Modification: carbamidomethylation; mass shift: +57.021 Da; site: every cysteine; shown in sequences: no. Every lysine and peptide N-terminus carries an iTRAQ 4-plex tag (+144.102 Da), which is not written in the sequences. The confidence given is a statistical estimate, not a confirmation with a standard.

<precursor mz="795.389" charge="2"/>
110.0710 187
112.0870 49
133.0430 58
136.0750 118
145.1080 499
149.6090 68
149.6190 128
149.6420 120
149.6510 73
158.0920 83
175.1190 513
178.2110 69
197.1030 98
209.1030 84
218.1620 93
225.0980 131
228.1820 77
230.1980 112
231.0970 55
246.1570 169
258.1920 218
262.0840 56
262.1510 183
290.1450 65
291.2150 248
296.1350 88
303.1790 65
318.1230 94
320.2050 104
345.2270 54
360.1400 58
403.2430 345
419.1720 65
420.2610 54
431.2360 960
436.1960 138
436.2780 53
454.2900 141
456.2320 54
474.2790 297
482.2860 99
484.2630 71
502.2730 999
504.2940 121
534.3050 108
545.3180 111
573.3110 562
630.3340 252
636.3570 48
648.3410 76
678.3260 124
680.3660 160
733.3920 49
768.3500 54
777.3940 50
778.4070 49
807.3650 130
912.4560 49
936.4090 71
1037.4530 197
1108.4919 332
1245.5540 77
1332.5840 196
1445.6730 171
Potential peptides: {"ISHATEELETCR": 0.99}
Formula: C62[13C]3H108N19[15N]O24S
Calculated mass: 1588.7637 Da
Share of listed intensity explained: 36%
Bonds covered: 9 of 11
Residues whose order the peaks leave open: L8-E9, T10-C11
Fragment ions: {"175.1190": "y1", "436.1960": "y3", "678.3260": "y5", "807.3650": "y6", "936.4090": "y7", "1037.4530": "y8", "1108.4919": "y9", "1245.5540": "y10", "1332.5840": "y11", "258.1920": "b1", "345.2270": "b2", "482.2860": "b3", "912.4560": "b7", "158.0920": "y1-NH3", "318.1230": "y2-NH3", "419.1720": "y3-NH3", "636.3570": "b5-H2O", "230.1980": "a1", "454.2900": "a3", "296.1350": "int(SHA)", "360.1400": "int(TEE)", "110.0710": "immonium H", "112.0870": "immonium R-NH3", "133.0430": "immonium C(cam)", "145.1080": "tag ion"}

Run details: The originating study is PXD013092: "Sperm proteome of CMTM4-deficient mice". This sample is of Mus musculus origin. Sample conditions: material: sperm; itraq mix: Cmtm4 knockout and wild type. Enzymatic digestion was performed using trypsin. Instrument: Q Exactive.